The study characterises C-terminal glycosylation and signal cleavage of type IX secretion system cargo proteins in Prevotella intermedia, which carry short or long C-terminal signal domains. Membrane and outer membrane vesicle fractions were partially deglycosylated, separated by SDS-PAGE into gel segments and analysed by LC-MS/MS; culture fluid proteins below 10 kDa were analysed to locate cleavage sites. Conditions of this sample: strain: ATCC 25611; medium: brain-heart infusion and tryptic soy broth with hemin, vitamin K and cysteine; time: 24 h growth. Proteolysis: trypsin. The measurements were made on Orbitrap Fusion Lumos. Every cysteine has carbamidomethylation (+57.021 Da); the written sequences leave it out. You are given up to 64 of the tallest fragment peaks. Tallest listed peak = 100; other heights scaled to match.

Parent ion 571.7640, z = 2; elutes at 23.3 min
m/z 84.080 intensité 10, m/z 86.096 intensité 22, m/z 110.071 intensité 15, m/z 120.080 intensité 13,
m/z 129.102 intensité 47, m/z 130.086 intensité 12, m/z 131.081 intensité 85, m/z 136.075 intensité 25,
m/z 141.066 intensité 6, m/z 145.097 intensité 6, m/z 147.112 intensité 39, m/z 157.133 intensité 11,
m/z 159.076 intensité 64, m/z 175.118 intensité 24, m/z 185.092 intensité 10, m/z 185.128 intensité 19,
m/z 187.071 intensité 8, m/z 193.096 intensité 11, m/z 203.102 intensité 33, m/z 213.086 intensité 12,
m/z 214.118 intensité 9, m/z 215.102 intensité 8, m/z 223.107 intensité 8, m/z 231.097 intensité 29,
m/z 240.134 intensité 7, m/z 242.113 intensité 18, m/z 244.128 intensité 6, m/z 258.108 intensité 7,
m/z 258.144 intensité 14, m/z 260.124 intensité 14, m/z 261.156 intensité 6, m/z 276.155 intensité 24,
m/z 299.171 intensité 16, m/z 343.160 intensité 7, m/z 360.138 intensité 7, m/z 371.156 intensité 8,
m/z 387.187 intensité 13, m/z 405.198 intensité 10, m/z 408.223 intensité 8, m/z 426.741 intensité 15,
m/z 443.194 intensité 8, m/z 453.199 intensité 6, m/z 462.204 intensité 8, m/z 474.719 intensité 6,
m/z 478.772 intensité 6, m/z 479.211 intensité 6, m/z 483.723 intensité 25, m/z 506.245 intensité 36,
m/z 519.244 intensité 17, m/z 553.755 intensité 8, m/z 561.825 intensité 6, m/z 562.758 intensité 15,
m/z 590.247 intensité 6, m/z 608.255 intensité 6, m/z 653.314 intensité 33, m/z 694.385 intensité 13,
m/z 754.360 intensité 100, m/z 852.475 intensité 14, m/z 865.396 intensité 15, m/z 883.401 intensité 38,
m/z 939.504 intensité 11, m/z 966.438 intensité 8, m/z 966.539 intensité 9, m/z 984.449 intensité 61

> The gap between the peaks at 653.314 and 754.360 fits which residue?
The spacing comes out at 101.046. That corresponds to threonine (T), residue mass 101.048.

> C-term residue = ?
K, that is, lysine.

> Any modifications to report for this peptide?
None to report.

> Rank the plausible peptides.
SATETFTEEK
Reliability: firm, 99%

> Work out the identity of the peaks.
{"y1": 147.11, "y2": 276.16, "y3": 405.20, "y4": 506.25, "y5": 653.31, "y6": 754.36, "y7": 883.40, "y8": 984.45, "b2": 159.08, "b3": 260.12, "y1-H2O": 129.10, "y1-NH3": 130.09, "y2-H2O": 258.14, "y3-H2O": 387.19, "y7-H2O": 865.40, "y8-H2O": 966.44, "y8-H2O 2+": 483.72, "y9-H2O 2+": 519.24, "b2-H2O": 141.07, "b3-H2O": 242.11, "b4-H2O": 371.16, "a2": 131.08, "precursor-H2O 2+": 562.76, "internal-TE-CO": 203.10, "internal-TE-H2O": 213.09, "internal-TE": 231.10, "internal-TEE": 360.14, "internal-TETF": 479.21, "Imm-K-NH3": 84.08, "Imm-F": 120.08}

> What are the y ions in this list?
y1, y2, y3, y4, y5, y6, y7 and y8.

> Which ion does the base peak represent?
Peak at m/z 754.360, assigned y6: the last 6 residues (TFTEEK), charge 1+.

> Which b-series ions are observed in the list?
b2 and b3.

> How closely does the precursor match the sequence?
m/z calculated: 571.7642. Resulting error: -0.4 ppm.